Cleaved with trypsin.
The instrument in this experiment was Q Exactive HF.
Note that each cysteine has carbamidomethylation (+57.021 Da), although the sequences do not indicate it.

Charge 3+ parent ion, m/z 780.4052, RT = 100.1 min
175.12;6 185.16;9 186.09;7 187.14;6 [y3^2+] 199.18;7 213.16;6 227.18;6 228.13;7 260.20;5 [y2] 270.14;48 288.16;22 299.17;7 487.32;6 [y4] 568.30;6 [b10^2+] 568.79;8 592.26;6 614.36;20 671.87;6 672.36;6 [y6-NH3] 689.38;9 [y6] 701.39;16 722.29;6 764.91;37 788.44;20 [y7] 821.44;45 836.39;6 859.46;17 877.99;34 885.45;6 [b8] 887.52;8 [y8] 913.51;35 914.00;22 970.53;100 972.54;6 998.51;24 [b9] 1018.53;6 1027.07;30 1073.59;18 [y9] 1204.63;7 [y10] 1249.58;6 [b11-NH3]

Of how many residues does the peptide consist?
Its length is 20 residues.

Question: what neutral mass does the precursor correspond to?
By the relation M = (m/z − 1.00728) × 3, M is 2338.194 Da.

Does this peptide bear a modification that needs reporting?
No, none to report.

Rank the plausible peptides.
* KDLDIENGIHMWVVSDNLLK | almost certain, 99%
Probably mixed in: SSLINAILGEDRVIASPVAGTTR [z=3] - y1 175.12, b3 288.16, y7 701.39, y9 859.46, y10 972.54